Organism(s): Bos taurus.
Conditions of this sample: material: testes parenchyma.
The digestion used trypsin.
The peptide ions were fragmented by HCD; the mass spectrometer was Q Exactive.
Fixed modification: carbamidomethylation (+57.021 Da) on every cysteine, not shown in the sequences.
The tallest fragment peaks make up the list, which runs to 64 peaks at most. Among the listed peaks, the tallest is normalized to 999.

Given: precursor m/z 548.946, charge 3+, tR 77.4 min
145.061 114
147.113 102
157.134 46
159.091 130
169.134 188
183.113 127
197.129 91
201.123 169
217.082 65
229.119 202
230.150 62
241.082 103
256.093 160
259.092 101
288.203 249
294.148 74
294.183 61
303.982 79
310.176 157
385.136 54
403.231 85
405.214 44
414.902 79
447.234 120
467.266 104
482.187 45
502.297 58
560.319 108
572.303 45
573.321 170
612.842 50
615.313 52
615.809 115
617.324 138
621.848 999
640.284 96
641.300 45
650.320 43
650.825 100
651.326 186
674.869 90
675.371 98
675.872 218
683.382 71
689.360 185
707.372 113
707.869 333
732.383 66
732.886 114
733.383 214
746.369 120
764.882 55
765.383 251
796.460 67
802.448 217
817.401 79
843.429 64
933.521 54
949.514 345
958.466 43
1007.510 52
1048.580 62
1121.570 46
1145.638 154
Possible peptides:
1) GSEEPPVFLEIHYK | 99%
Calculated monoisotopic mass: 1643.8195 Da
Explained intensity: 38%
Cleavages seen: 11 of 13
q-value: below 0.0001
Species: Bos taurus
Order taken from the database: G1-S2
Identified fragments:
145.061 114 b2
147.113 102 y1
157.134 46 unassigned
159.091 130 unassigned
169.134 188 unassigned
183.113 127 unassigned
197.129 91 unassigned
201.123 169 unassigned
217.082 65 unassigned
229.119 202 unassigned
230.150 62 unassigned
241.082 103 unassigned
256.093 160 b3-H2O
259.092 101 unassigned
288.203 249 unassigned
294.148 74 unassigned
294.183 61 internal-PPV
303.982 79 unassigned
310.176 157 y2
385.136 54 b4-H2O
403.231 85 unassigned
405.214 44 unassigned
414.902 79 unassigned
447.234 120 y3
467.266 104 unassigned
482.187 45 b5-H2O
502.297 58 unassigned
560.319 108 y4
572.303 45 unassigned
573.321 170 y9^2+
612.842 50 y10-H2O^2+
615.313 52 unassigned
615.809 115 unassigned
617.324 138 unassigned
621.848 999 y10^2+
640.284 96 unassigned
641.300 45 unassigned
650.320 43 unassigned
650.825 100 unassigned
651.326 186 unassigned
674.869 90 unassigned
675.371 98 unassigned
675.872 218 unassigned
683.382 71 unassigned
689.360 185 y5
707.372 113 unassigned
707.869 333 unassigned
732.383 66 unassigned
732.886 114 unassigned
733.383 214 unassigned
746.369 120 unassigned
764.882 55 unassigned
765.383 251 unassigned
796.460 67 unassigned
802.448 217 y6
817.401 79 unassigned
843.429 64 unassigned
933.521 54 unassigned
949.514 345 y7
958.466 43 unassigned
1007.510 52 unassigned
1048.580 62 y8
1121.570 46 unassigned
1145.638 154 y9